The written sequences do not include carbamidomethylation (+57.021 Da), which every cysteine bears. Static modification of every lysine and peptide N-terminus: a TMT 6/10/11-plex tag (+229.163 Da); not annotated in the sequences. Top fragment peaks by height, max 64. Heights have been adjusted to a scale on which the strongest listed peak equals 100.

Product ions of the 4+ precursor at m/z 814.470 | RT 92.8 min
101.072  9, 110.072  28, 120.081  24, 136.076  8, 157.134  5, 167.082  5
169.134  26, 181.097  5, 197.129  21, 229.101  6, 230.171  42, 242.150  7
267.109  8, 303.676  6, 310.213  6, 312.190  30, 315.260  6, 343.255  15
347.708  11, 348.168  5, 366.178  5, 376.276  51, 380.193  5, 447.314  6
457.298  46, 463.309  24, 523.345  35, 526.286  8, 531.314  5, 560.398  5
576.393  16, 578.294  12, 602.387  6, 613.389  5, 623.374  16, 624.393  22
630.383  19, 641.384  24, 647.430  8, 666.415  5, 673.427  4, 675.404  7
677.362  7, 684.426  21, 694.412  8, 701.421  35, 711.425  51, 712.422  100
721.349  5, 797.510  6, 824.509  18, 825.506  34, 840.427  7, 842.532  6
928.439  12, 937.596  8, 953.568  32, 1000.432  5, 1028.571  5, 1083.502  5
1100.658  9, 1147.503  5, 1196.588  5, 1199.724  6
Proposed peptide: LNPSALQPVLTDPTLHEVYLISTFK
ID confidence: firm
Explained intensity: 77%
Protein: Thrombospondin-4 (Thbs4, Q9Z1T2)
Precursor neutral mass: 3253.851 Da
Order taken from the database: P3-S4, P8-E17
What each peak is: y1 = 376.276 | y2 = 523.345 | y3 = 624.393 | y4 = 711.425 | y5 = 824.509 | y6 = 937.596 | y7 = 1100.658 | y8 = 1199.724 | b1 = 343.255 | b2 = 457.298 | b4 = 641.384 | b5 = 712.422 | b6 = 825.506 | b7 = 953.568 | b17 2+ = 1028.571 | b4-H2O = 623.374 | b5-H2O = 694.412 | a1 = 315.260 | a4 = 613.389 | a5 = 684.426 | a6 = 797.510 | internal PV-CO = 169.134 | internal PV = 197.129 | internal LQ = 242.150 | internal HE = 267.109 | internal PVL = 310.213 | internal PTL = 312.190 | internal HEV-H2O = 348.168 | internal HEV = 366.178 | internal LHE = 380.193 | internal PVLTD = 526.286 | internal PTLHE = 578.294 | internal PTLHEV = 677.362 | Imm-Q = 101.072 | Imm-H = 110.072 | Imm-F = 120.081 | Imm-Y = 136.076 | tag ion = 230.171

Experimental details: The sample was prepared from Mus musculus. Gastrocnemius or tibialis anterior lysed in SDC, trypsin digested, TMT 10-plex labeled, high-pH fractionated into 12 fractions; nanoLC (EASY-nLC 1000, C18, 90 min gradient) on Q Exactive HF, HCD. Digest: trypsin. The mass spectrometer used for acquisition was Q Exactive HF.